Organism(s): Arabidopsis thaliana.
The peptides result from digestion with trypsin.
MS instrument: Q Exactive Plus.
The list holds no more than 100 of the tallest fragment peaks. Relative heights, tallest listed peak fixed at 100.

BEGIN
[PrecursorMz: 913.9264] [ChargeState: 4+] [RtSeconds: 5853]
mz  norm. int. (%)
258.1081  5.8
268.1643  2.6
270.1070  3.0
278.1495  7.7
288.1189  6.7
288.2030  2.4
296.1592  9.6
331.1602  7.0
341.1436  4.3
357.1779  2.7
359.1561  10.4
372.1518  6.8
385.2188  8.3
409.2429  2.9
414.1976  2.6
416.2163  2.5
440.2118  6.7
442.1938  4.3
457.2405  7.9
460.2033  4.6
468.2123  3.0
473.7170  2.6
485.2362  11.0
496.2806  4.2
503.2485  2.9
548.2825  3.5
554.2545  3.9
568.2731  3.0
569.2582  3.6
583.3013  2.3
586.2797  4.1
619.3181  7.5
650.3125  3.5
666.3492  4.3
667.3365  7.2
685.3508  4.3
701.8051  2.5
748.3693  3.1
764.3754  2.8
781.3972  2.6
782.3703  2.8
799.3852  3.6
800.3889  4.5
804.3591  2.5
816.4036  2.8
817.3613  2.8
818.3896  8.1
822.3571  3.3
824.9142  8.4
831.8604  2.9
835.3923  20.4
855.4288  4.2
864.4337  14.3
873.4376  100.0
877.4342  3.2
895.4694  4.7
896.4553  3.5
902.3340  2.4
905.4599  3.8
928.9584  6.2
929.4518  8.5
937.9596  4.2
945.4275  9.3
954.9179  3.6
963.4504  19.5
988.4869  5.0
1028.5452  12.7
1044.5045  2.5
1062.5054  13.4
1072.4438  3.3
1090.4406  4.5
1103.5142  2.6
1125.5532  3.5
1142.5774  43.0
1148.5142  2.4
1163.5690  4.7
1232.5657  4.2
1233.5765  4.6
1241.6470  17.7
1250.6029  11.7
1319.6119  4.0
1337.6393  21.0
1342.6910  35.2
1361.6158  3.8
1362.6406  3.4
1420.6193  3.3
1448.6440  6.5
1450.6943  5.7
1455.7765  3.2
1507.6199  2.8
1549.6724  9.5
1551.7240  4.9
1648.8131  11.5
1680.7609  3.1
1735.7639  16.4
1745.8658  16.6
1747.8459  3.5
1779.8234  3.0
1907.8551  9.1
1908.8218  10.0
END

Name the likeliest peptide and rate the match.
TAGETSEEDGLKTDASSVEPPTLSSTVQSEAYHTK
Posterior probability: 99%

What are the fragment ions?
y(3): 385.2188
y(4): 548.2825
y(5): 619.3181
y(6): 748.3693
y(7): 835.3923
y(8): 963.4504
y(10): 1163.5690
y(11): 1250.6029
y(12): 1337.6393
y(15): 1648.8131
y(15)²⁺: 824.9142
y(16): 1745.8658
y(16)²⁺: 873.4376
y(17)²⁺: 937.9596
b(4): 359.1561
b(5): 460.2033
b(11): 1090.4406
y(8)-NH3²⁺: 473.7170
y(9)-H2O: 1044.5045
y(11)-NH3: 1233.5765
y(15)-NH3²⁺: 816.4036
y(16)-H2O²⁺: 864.4337
y(17)-H2O²⁺: 928.9584
y(17)-NH3²⁺: 929.4518
b(4)-H2O: 341.1436
b(5)-H2O: 442.1938
b(9)-H2O: 902.3340
b(11)-H2O: 1072.4438
b(17)-NH3²⁺: 831.8604
a(4): 331.1602
int. AGE: 258.1081
int. GET-H2O: 270.1070
int. PPT-H2O: 278.1495
int. GET: 288.1189
int. PPT: 296.1592
int. PPTL: 409.2429
int. KTDA: 416.2163

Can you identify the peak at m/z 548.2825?
m/z 548.2825: y(4), the last 4 residues (YHTK), charge 1+.

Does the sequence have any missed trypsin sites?
The peptide has 1, after K12.